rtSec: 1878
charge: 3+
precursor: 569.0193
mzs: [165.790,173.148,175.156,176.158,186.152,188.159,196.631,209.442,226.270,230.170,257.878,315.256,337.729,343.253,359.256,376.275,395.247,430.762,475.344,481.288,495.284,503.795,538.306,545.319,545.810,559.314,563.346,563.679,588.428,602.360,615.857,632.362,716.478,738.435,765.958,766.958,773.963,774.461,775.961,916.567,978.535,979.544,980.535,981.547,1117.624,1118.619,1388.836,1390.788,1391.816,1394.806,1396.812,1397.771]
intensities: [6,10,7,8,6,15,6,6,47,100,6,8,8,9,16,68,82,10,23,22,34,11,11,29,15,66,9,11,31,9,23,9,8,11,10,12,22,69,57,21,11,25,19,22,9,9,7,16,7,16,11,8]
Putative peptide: [+229.1629]-SK[+229.1629]DAEQLVK[+229.1629] [confident]
Modified residues: a TMT 6/10/11-plex tag on the N-terminus, a TMT 6/10/11-plex tag on K2 and a TMT 6/10/11-plex tag on K9
Molecular formula: C67[13C]12H136N15[15N]3O22
Precursor error: -1.7 ppm
Share of listed intensity explained: 49%
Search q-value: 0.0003
Protein: Zinc finger protein 609 (ZNF609, O15014)
Location: 864-872
Species: Homo sapiens
Stretches of unproven order: none
Ion assignments:
y1 376.275
y2 475.344
y3 588.428
y4 716.478
y6 916.567
y8 1388.836
b2²⁺ 337.729
b3²⁺ 395.247
b4²⁺ 430.762
b5²⁺ 495.284
b6 1117.624
b6²⁺ 559.314
b7²⁺ 615.857
y1-NH3 359.256
prec-NH3³⁺ 563.346
tag ion 230.170
prec-NH3³⁺ iso1 563.679
b6 iso1 1118.619

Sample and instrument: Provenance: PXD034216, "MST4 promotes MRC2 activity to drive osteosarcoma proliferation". Taxonomy: Homo sapiens. Recorded for this sample: strain: SaOS-2; material: osteosarcoma cells; tmt mix: MST4 overexpression and empty vector control, three replicates each. Digestion of the proteins employed trypsin. Acquisition: HCD on Orbitrap Fusion.